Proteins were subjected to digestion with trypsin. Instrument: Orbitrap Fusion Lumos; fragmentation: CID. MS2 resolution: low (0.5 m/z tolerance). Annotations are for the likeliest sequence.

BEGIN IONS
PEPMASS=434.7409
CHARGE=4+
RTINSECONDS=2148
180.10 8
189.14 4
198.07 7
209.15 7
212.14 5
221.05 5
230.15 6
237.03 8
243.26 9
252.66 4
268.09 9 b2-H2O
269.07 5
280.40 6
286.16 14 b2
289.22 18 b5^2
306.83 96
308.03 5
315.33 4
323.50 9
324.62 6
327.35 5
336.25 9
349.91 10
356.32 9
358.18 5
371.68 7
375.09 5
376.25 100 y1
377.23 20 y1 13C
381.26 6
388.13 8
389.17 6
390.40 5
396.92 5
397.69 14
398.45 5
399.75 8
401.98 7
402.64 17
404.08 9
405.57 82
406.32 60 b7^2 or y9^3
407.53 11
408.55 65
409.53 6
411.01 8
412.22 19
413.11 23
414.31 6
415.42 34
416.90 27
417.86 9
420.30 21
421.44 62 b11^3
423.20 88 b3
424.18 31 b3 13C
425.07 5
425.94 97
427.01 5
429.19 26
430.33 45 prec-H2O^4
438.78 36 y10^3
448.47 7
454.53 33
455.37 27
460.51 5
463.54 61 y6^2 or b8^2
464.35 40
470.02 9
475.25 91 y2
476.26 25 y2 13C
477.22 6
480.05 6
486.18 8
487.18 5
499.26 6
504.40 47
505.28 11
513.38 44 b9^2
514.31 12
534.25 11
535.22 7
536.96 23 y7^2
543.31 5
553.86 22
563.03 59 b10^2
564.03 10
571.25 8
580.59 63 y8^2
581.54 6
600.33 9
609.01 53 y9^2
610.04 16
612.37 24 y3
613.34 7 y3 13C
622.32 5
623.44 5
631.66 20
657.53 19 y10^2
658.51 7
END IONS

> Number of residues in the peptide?
13 amino acid residues.

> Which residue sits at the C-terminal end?
K = lysine.

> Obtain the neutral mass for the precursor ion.
That works out to 1734.934 Da: (m/z − 1.00728) × 4.

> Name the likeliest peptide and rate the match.
ERHPGSFDVVHVK(tmt) [confident]